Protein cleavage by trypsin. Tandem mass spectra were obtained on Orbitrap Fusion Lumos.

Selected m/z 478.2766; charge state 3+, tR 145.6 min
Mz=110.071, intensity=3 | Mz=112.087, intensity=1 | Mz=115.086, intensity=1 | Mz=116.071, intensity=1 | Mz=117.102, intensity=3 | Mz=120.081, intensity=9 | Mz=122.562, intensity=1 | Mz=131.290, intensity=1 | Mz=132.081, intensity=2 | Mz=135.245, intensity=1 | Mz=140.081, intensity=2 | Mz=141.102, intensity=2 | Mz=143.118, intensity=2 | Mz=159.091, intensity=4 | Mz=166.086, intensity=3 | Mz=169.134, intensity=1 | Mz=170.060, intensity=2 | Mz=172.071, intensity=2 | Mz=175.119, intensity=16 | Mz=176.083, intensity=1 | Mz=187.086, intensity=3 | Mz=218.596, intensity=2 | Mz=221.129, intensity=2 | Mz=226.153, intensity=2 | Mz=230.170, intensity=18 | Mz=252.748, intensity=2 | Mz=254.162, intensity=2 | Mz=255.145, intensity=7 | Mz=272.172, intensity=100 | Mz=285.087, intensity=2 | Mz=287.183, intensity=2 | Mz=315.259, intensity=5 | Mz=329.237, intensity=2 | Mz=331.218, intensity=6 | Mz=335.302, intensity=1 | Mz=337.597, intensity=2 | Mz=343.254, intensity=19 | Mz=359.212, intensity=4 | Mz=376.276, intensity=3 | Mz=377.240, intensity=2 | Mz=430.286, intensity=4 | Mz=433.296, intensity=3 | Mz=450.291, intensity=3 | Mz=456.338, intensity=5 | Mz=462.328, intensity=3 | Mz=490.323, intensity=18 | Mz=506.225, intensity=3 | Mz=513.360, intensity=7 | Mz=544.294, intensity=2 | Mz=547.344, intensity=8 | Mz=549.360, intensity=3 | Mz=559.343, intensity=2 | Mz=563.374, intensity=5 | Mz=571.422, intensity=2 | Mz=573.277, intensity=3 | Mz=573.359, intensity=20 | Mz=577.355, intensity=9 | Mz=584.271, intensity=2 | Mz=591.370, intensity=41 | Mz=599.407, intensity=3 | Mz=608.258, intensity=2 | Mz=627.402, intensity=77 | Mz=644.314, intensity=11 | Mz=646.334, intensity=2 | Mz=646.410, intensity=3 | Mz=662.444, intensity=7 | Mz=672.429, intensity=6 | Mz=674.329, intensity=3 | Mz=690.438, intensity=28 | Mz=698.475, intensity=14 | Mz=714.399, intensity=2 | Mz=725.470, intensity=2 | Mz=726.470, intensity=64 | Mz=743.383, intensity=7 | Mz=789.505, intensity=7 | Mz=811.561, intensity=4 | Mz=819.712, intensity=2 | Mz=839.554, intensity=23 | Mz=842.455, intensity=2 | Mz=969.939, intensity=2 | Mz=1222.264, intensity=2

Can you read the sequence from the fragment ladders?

Converting the precursor at m/z 478.2766 (3+) to neutral mass gives 1431.808 Da.

y ladder (C-terminus first), start = water + proton (19.018):
y1 175.119: +156.101 = R
y2 272.172: +97.053 = P
y4 573.277: +301.105 = possibly D + W
y5 644.314: +71.037 = A
y6 743.383: +99.069 = V
y7 842.455: +99.072 = V
MH+ minus the last y ion: 590.36 = an unassigned stretch

We read the b series from the N-terminus, starting from a proton (1.007):
b1 343.254: +342.247 = L/I with the terminal +229.16
b2 490.323: +147.069 = F
b3 591.370: +101.047 = T
b4 690.438: +99.068 = V
b5 789.505: +99.067 = V

Combined: [TMT6plex]-LFTVVA(301.105 Da)PR. These steps give only the mass of each gap. Any L could be I.

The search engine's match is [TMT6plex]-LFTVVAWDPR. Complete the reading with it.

- WD: calculated 301.106, observed 301.105
Its calculated mass is 1431.808 Da, and the precursor gives 1431.808.

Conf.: very strong
What each peak is: immonium R-NH3 at 112.087; immonium F at 120.081; immonium W at 159.091; y1 at 175.119; tag ion at 230.170; y2-H2O at 254.162; y2-NH3 at 255.145; y2 at 272.172; a1 at 315.259; b1 at 343.254; a2 at 462.328; b2 at 490.323; a3 at 563.374; y4 at 573.277; b3-H2O at 573.359; b3 at 591.370; y5 at 644.314; a4 at 662.444; b4-H2O at 672.429; b4 at 690.438; y6 at 743.383; b5 at 789.505; y7 at 842.455